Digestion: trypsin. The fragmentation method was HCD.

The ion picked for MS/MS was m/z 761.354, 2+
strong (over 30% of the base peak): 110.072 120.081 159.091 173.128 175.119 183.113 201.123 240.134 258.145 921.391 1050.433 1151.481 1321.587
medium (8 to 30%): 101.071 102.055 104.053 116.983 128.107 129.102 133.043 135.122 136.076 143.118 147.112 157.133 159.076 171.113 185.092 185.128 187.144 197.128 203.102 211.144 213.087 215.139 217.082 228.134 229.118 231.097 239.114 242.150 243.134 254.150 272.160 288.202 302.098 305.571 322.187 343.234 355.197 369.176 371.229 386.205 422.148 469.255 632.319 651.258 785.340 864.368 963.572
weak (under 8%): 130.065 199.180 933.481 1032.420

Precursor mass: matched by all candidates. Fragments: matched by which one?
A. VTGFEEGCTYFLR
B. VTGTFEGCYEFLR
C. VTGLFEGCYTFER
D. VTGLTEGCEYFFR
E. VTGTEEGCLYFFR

The answer is D, VTGLTEGCEYFFR. Matched fragment ions of the b and y series: 5 for A, 5 for B, 6 for C, 12 for D and 7 for E.

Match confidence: confident
Peak identities: 102.055 is Imm-E, 120.081 is Imm-F, 136.076 is Imm-Y, 143.118 is int(GL-CO), 159.076 is int(TG), 171.113 is int(GL), 173.128 is a2, 175.119 is y1, 183.113 is b2-H2O, 187.144 is int(LT-CO), 197.128 is int(LT-H2O), 201.123 is b2, 203.102 is int(TE-CO), 213.087 is int(TE-H2O), 215.139 is int(LT), 231.097 is int(TE), 240.134 is b3-H2O, 254.150 is int(TGL-H2O), 258.145 is b3, 272.160 is int(TGL), 322.187 is y2, 343.234 is a4, 371.229 is b4, 469.255 is y3, 632.319 is y4, 864.368 is y6, 921.391 is y7, 1032.420 is y8-H2O, 1050.433 is y8, 1151.481 is y9, 1321.587 is y11